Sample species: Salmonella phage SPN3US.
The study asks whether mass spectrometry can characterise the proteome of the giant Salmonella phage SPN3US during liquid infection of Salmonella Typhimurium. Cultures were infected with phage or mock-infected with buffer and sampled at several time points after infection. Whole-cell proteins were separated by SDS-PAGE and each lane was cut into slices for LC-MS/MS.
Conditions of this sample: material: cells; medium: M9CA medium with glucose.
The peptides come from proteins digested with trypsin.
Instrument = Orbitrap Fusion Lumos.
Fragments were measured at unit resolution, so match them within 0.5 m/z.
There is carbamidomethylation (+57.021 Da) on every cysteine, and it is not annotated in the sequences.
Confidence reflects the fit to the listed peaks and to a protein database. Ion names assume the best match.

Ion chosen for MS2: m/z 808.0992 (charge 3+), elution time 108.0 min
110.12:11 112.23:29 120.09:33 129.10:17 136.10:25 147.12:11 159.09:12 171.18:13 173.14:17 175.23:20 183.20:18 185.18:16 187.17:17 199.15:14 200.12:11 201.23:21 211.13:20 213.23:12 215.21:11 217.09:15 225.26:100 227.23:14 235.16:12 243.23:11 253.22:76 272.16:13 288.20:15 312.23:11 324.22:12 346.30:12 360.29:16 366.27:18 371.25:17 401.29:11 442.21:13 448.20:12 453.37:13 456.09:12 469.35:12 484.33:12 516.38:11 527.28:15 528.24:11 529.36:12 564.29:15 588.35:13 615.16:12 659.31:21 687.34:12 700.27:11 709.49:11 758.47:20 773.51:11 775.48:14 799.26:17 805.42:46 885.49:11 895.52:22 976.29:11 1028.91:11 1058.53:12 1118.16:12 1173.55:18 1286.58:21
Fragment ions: 225.26: a2, 253.22: b2, 805.42: y14++, 112.23: a1, 136.10: Imm-Y, 895.52: y8, 659.31: y6, 1286.58: y11, 758.47: y7, 175.23: y1, 366.27: b3, 1173.55: y10, 360.29: y3, 588.35: y5, 453.37: b4, 1058.53: y9, 235.16: b2-H2O, 885.49: y15++, 1028.91: y18++, 700.27: y12++, 110.12: Imm-H
ID: [Delta:H(2)C(2)]-LLLSEACPLILDYHVALDNAR - 85%; anything else - 15%
Bonds covered: 15 of 20 | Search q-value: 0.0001 | Neutral mass: 2421.276 Da | Order taken from the database: L1-L2, E5-A6, P8-L9, L17-D18, N19-A20